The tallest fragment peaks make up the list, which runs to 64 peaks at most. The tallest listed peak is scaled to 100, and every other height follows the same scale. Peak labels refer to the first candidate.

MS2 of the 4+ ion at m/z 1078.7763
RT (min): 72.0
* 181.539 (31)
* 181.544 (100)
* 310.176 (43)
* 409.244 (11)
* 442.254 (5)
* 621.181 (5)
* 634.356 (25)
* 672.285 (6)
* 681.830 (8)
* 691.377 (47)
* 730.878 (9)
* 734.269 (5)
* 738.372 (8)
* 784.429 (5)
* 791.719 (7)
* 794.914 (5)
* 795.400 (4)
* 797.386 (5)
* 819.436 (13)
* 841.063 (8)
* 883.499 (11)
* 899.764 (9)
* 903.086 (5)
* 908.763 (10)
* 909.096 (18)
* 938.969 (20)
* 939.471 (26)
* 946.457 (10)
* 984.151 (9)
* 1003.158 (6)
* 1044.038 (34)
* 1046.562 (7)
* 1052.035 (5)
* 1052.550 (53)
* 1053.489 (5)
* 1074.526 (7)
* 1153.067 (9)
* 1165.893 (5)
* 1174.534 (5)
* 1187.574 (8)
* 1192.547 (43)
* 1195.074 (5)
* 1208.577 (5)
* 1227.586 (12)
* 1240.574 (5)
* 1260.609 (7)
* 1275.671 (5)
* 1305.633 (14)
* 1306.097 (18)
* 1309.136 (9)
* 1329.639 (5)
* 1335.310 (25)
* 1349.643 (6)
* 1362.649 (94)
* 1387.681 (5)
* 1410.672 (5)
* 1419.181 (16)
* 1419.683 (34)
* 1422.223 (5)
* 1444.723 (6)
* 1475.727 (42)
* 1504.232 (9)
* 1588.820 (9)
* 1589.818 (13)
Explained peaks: 310.176 -> y(2) +YK; 409.244 -> y(3) +V; 634.356 -> y(5) +PQ; 691.377 -> y(6) +G; 819.436 -> y(7) +Q; 1192.547 -> y(10) +DEE; 1305.633 -> y(11) +I; 1362.649 -> y(12) +G; 681.830 -> y(12) 2+; 1475.727 -> y(13) +I; 738.372 -> y(13) 2+; 1588.820 -> y(14) +L; 794.914 -> y(14) 2+; 784.429 -> b(7); 883.499 -> b(8) +V; 442.254 -> b(8) 2+; 1046.562 -> b(9) +Y; 1275.671 -> b(11) +TQ; 730.878 -> b(13) 2+ +NA; 795.400 -> b(14) 2+ +E; 938.969 -> b(16) 2+ +MR; 1044.038 -> b(18) 2+ +PL; 1306.097 -> b(22) 2+; 908.763 -> b(23) 3+ +I; 1419.181 -> b(24) 2+ +L; 946.457 -> b(24) 3+; 984.151 -> b(25) 3+ +I; 1504.232 -> b(26) 2+ +G; 1003.158 -> b(26) 3+; 1174.534 -> y(10)-H2O; 1410.672 -> b(24)-NH3 2+; 1074.526 -> p-NH3 4+; 909.096 -> b(23) 3+ isotope; 939.471 -> b(16) 2+ isotope; 1419.683 -> b(24) 2+ isotope; 1589.818 -> y(14) isotope
Match: RIADISQVYTQNAEMRPLGC(cam)C(cam)M(ox)ILIGIDEEQGPQVYK, 0.80; else RIADISQVYTQNAEM(ox)RPLGC(cam)C(cam)MILIGIDEEQGPQVYK, 0.15
Positional isomers that this scan does not fully resolve.
Taxon: Homo sapiens
Measured neutral mass: 4311.076 Da

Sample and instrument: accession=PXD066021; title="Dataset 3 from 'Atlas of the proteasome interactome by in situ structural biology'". Organism: Homo sapiens. Proteasomes in HCT116 cells with a biotin-tagged RPN11 subunit were crosslinked in situ with SDA and UV light. Crosslinked proteasomes were pulled down and analysed by crosslinking mass spectrometry to map interactions. Crosslinked peptides were enriched by size-exclusion and strong cation exchange fractionation. Experimental condition: strain: HCT116; material: cells; genotype: RPN11 biotin-TEV tagged knock-in; treatment: in situ SDA UV crosslinking. Cleavage enzyme: trypsin. Spectra from Orbitrap Eclipse.